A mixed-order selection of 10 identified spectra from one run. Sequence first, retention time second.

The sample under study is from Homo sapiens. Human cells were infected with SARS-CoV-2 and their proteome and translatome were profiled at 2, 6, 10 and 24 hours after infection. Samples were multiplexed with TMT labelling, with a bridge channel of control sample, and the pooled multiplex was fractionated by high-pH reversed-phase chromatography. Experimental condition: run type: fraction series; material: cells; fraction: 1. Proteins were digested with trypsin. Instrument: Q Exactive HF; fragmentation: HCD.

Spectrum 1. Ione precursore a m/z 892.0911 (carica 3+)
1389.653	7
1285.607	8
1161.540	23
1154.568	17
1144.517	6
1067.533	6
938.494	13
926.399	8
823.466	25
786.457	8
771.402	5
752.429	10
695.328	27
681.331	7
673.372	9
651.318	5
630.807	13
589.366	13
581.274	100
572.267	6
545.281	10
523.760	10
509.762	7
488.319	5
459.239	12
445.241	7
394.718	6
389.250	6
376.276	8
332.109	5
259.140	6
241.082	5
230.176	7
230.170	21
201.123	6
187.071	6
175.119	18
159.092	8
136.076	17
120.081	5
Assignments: y1 at 175.119, y3 at 389.250, y4 at 488.319, y5 at 589.366, y6 at 752.429, y7 at 823.466, y8 at 938.494, y9 at 1067.533, y10 at 1154.568, y11 at 1285.607, b4++ at 394.718, b5++ at 459.239, b6++ at 523.760, b7 at 1161.540, b7++ at 581.274, b8++ at 630.807, b9 at 1389.653, b9++ at 695.328, b13++ at 926.399, y2-NH3 at 259.140, b4-NH3 at 771.402, b7-NH3 at 1144.517, b7-H2O++ at 572.267, internal DA at 187.071, internal TV at 201.123, internal SED at 332.109, imm. Y at 136.076, intact tag at 230.170
Ranked matches:
1. (tmt)-IRC(cam)EEEDVEMSEDAYTVLTR 99%
Retention time: 92.2 min

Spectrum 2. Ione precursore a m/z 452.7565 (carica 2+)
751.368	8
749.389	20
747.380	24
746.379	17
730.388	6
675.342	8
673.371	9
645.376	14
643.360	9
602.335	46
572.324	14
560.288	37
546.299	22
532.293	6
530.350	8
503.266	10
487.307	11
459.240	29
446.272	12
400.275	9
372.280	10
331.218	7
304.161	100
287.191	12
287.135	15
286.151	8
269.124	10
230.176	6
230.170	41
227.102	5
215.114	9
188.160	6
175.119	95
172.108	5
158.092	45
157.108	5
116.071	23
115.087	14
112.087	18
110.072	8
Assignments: y1 at 175.119, y6 at 546.299, b3 at 503.266, b4 at 560.288, b5 at 673.371, b6 at 730.388, y1-H2O at 157.108, y1-NH3 at 158.092, y2-NH3 at 215.114, a1 at 331.218, a4 at 532.293, a5 at 645.376, imm. R-NH3 at 112.087, intact tag at 230.170
Ranked matches:
1. (tmt)-EGSGLGR 95%
Retention time: 11.6 min

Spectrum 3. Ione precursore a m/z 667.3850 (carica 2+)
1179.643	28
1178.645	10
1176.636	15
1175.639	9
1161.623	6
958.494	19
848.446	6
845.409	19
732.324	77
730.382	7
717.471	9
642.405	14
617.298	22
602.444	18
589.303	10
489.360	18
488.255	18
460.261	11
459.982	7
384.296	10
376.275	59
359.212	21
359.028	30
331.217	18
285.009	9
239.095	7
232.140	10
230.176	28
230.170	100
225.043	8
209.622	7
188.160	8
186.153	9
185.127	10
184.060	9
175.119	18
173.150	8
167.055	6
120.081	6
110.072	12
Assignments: y1 at 376.275, y2 at 489.360, y3 at 602.444, y4 at 717.471, b1 at 359.212, b2 at 488.255, b3 at 617.298, b4 at 732.324, b5 at 845.409, b6 at 958.494, a1 at 331.217, a2 at 460.261, a3 at 589.303, intact tag at 230.170
Ranked matches:
1. (tmt)-EEEDILK(tmt) 99%
Retention time: 53.8 min

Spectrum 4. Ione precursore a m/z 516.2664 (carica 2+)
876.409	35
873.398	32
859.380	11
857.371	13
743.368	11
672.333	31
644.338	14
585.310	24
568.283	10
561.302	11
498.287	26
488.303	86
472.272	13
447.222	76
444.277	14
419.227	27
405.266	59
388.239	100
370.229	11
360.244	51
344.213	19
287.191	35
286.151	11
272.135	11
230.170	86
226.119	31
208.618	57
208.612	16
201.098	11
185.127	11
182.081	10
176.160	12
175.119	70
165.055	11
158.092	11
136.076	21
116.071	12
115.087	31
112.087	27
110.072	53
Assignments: y1 at 175.119, y5 at 585.310, b1 at 287.191, b2 at 447.222, b4 at 672.333, b5 at 743.368, y1-NH3 at 158.092, y2-NH3 at 272.135, y5-NH3 at 568.283, a2 at 419.227, a4 at 644.338, imm. R-NH3 at 112.087, intact tag at 230.170
Ranked matches:
1. (tmt)-GC(cam)PQANR 98%
Retention time: 9.0 min

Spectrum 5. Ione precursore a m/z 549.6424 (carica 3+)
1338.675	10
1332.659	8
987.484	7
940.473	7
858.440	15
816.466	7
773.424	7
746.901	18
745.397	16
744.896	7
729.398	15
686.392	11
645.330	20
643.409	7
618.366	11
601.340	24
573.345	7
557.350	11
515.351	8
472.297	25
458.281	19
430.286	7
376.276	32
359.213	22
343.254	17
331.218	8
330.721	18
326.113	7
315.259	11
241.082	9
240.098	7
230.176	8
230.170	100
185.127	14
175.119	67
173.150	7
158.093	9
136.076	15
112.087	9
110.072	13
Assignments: y1 at 376.276, y3++ at 330.721, b1 at 343.254, b2 at 472.297, b3 at 601.340, b4 at 729.398, b5 at 858.440, b6 at 987.484, y2-NH3 at 515.351, y3-NH3 at 643.409, a1 at 315.259, a3 at 573.345, imm. R-NH3 at 112.087, intact tag at 230.170
Ranked matches:
1. (tmt)-IEEQEEQRK(tmt) 99%
Retention time: 18.1 min

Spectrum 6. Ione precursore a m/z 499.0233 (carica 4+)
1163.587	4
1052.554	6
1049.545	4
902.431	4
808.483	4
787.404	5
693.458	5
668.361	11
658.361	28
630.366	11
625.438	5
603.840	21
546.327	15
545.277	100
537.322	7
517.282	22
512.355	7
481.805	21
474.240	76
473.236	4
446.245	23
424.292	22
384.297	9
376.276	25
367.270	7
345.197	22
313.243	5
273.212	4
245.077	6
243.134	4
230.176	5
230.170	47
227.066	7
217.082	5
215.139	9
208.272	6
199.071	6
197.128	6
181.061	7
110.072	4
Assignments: y1 at 376.276, y2++ at 367.270, y3++ at 424.292, y4++ at 481.805, y5++ at 546.327, y6++ at 603.840, y7++ at 668.361, b1 at 345.197, b2 at 474.240, b3 at 545.277, b4 at 658.361, b5 at 787.404, b6 at 902.431, y5-H2O++ at 537.322, a2 at 446.245, a3 at 517.282, a4 at 630.366, internal LE-CO at 215.139, internal ED-CO at 217.082, internal ED-H2O at 227.066, internal LE at 243.134, internal ED at 245.077, intact tag at 230.170
Ranked matches:
1. (tmt)-DEALEDEDNK(tmt)K(tmt) 99%
Retention time: 35.8 min

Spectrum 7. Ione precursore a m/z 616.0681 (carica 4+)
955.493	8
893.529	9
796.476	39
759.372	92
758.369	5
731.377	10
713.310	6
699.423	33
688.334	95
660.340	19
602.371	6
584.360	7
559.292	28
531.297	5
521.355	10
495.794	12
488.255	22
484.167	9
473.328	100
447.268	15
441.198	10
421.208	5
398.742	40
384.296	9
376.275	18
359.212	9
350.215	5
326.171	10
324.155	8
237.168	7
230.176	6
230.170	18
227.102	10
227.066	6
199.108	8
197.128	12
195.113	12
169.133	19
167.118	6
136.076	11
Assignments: y1 at 376.275, y2 at 473.328, y2++ at 237.168, y3 at 602.371, y4 at 699.423, y4++ at 350.215, y5 at 796.476, y5++ at 398.742, y6 at 893.529, y6++ at 447.268, y7++ at 495.794, b1 at 359.212, b2 at 488.255, b3 at 559.292, b4 at 688.334, b5 at 759.372, b7 at 955.493, y3-H2O at 584.360, a3 at 531.297, a4 at 660.340, a5 at 731.377, internal PP-CO at 167.118, internal PV-CO at 169.133, internal PP at 195.113, internal PV at 197.128, internal PE-CO at 199.108, internal PE at 227.102, internal PPE at 324.155, internal PVE at 326.171, internal PPPE at 421.208, internal PVED at 441.198, intact tag at 230.170
Ranked matches:
1. (tmt)-EEAEAPVEDGSQPPPPEPK(tmt) 99%
Retention time: 49.5 min

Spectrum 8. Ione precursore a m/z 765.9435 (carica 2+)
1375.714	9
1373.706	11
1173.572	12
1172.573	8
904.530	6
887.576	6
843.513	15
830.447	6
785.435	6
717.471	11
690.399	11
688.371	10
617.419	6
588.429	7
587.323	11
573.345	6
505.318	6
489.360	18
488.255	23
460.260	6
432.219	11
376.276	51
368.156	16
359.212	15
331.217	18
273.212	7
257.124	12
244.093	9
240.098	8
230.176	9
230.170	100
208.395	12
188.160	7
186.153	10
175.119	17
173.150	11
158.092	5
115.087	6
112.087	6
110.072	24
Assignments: y1 at 376.276, y2 at 489.360, y3 at 617.419, y5 at 843.513, b1 at 359.212, b2 at 488.255, b3 at 587.323, b4 at 688.371, a1 at 331.217, a2 at 460.260, intact tag at 230.170
Ranked matches:
1. (tmt)-EEVTPEQLK(tmt) 99%
Retention time: 53.8 min

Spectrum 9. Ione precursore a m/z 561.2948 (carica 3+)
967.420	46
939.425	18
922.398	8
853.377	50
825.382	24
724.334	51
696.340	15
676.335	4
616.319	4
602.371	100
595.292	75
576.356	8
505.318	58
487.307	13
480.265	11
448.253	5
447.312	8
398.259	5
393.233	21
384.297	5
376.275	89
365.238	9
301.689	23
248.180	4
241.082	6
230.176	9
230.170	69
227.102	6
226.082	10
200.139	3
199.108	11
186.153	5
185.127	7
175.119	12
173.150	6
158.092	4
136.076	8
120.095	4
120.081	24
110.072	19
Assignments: y1 at 376.275, y2 at 505.318, y3 at 602.371, y3++ at 301.689, b1 at 393.233, b2 at 480.265, b3 at 595.292, b4 at 724.334, b5 at 853.377, b6 at 967.420, y2-H2O at 487.307, a1 at 365.238, a4 at 696.340, a5 at 825.382, a6 at 939.425, internal PE-CO at 199.108, internal PE at 227.102, imm. Y at 136.076, intact tag at 230.170
Ranked matches:
1. (tmt)-YSDEENLPEK(tmt) 99%
Retention time: 48.6 min

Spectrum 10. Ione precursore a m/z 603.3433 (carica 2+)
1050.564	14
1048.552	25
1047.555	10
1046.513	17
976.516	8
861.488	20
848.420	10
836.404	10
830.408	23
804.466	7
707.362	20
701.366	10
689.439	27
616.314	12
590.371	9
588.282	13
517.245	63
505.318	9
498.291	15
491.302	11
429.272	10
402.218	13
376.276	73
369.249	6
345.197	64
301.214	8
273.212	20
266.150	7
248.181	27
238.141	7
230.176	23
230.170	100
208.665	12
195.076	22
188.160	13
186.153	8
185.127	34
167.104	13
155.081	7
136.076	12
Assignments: y1 at 376.276, y2 at 505.318, y4 at 689.439, y5 at 804.466, b2 at 402.218, b3 at 517.245, b4 at 588.282, b5 at 701.366, b6 at 830.408, intact tag at 230.170
Ranked matches:
1. (tmt)-GDDALEK(tmt) 90%
2. (tmt)-DGDALEK(tmt) 5%
The peaks leave doubt about the order of one residue pair.
Retention time: 30.9 min